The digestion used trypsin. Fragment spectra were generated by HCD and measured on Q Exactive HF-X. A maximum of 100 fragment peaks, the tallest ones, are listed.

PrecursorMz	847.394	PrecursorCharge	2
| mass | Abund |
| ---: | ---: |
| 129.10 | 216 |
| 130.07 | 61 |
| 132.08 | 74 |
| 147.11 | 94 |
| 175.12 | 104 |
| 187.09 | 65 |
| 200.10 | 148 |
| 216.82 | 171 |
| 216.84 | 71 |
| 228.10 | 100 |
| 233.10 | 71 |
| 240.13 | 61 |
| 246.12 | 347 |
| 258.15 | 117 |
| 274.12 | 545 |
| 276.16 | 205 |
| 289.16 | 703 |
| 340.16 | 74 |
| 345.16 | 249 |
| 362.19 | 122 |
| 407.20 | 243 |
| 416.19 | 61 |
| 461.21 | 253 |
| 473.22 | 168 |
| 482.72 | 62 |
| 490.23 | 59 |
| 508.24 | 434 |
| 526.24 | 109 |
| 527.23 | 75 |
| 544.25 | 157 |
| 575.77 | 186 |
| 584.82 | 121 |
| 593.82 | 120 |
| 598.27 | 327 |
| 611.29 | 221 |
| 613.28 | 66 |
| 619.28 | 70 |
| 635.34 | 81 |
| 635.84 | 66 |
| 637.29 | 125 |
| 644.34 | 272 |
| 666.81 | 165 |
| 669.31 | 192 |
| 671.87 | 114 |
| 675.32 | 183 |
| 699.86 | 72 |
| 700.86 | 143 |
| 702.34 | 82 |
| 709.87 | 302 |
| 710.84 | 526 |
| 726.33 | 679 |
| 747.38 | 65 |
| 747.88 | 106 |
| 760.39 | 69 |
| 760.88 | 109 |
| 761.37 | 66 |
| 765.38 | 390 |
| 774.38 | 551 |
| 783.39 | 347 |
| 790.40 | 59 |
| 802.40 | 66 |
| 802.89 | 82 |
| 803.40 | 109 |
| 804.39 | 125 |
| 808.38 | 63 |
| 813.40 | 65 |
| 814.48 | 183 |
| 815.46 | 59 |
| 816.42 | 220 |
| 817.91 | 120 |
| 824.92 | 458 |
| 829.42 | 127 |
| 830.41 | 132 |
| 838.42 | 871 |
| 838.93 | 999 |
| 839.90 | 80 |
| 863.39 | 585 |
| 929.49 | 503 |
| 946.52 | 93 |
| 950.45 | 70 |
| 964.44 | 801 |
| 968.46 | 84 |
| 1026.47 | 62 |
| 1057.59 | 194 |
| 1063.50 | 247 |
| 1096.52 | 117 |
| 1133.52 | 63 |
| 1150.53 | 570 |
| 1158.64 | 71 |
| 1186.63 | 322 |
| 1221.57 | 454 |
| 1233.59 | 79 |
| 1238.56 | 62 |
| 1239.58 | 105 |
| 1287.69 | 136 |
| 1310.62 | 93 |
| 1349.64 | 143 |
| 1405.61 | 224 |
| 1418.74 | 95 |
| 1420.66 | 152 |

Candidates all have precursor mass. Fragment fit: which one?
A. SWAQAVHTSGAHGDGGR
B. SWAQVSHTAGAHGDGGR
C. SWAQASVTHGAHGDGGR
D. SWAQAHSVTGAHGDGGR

C, that is, SWAQASVTHGAHGDGGR. Matching b and y ions: 23 for A, 19 for B, 26 for C and 22 for D.

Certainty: firm
Fragment assignments:
175.12 y1
289.16 y3
461.21 y5
598.27 y6
669.31 y7
726.33 y8
863.39 y9
964.44 y10
482.72 y10++
1063.50 y11
1150.53 y12
575.77 y12++
1221.57 y13
611.29 y13++
1349.64 y14
675.32 y14++
1420.66 y15
710.84 y15++
274.12 b2
345.16 b3
473.22 b4
544.25 b5
968.46 b9
1096.52 b11
1233.59 b12
1405.61 b14
1133.52 y12-NH3
666.81 y14-NH3++
526.24 b5-H2O
527.23 b5-NH3
613.28 b6-H2O
813.40 b8-H2O
950.45 b9-H2O
637.29 b13-NH3++
246.12 a2
200.10 internal-AQ
240.13 internal-ASV-H2O
258.15 internal-ASV